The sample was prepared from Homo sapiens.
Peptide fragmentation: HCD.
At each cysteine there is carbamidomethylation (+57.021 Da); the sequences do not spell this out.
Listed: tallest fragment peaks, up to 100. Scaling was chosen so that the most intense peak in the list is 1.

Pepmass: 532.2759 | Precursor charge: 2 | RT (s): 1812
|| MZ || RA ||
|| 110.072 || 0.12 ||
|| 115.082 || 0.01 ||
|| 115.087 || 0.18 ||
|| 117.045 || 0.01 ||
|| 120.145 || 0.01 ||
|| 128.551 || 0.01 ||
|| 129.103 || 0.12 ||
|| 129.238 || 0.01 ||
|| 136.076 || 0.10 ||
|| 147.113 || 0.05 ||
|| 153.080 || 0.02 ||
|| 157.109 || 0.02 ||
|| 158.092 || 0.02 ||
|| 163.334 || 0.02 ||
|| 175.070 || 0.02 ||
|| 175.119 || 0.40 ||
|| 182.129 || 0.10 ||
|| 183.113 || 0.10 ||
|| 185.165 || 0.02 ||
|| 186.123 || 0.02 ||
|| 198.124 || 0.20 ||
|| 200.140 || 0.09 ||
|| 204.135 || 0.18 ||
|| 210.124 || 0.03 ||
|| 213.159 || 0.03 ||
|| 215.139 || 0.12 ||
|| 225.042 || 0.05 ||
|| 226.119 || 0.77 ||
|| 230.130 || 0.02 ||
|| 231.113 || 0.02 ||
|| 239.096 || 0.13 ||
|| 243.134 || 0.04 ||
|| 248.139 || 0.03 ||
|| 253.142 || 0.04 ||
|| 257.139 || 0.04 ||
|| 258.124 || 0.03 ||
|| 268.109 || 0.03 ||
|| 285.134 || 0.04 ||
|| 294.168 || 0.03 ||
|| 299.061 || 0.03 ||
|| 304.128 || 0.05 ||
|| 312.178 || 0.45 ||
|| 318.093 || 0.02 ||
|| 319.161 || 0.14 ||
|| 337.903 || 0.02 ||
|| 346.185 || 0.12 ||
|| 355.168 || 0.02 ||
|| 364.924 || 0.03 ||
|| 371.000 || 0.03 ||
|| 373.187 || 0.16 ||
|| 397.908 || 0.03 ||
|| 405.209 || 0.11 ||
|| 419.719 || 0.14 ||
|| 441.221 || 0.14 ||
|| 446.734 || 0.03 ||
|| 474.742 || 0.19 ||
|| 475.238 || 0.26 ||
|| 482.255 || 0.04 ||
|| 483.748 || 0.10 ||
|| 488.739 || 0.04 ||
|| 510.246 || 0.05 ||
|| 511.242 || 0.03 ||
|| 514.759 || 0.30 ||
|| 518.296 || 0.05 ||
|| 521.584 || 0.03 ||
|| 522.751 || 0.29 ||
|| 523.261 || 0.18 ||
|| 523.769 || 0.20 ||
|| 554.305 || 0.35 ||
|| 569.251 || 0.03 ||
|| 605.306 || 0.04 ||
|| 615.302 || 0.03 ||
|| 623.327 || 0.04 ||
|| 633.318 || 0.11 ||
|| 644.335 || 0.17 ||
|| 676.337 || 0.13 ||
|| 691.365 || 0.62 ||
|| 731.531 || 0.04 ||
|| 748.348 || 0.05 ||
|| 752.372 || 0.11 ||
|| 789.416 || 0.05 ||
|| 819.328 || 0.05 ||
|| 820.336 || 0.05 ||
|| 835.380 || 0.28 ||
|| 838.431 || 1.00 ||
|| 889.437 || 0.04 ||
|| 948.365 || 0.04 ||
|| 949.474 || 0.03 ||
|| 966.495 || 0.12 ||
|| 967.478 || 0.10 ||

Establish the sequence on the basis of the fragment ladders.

Taking the precursor at m/z 532.2759 with its charge of 2+, we get a neutral mass of 1062.537 Da.

For the y series, read from the C-terminus and start from water plus a proton (19.018):
y1 175.119: +156.101 = R
y2 312.178: +137.059 = H
y3 441.221: +129.043 = E
y4 554.305: +113.084 = L/I
y5 691.365: +137.060 = H
y6 838.431: +147.066 = F
y7 966.495: +128.064 = Q
Beyond the last y ion, up to the whole peptide (MH+): 97.05 = P

The b series is read from the N-terminus and starts from a proton (1.007):
b2 226.119: +225.112 = a mass that would fit P + Q
b3 373.187: +147.068 = F
b4 510.246: +137.059 = H
b5 623.327: +113.081 = L/I
b6 752.372: +129.045 = E
b7 889.437: +137.065 = H
End of the b ladder to MH+ - H2O: 156.10 = R

This spectrum was matched to PQFHLEHR, which has a computed mass of 1062.536 Da. The ladders do not distinguish L from I.

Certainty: secure, 99%
Fragment annotation: H immonium 110.07; y_1-H2O 157.11; y_1-NH3 158.09; y_1 175.12; a_2 198.12; int. LE-CO 215.14; b_2 226.12; int. LE 243.13; int. FH-CO 257.14; int. FH 285.13; y_2-H2O 294.17; y_2 312.18; y_5++ 346.19; b_3 373.19; y_6++ 419.72; y_3 441.22; y_7-H2O++ 474.74; y_7-NH3++ 475.24; a_4 482.26; y_7++ 483.75; b_4 510.25; y_4 554.31; b_5 623.33; y_5 691.37; b_6 752.37; y_6 838.43; b_7 889.44; y_7-NH3 949.47; y_7 966.50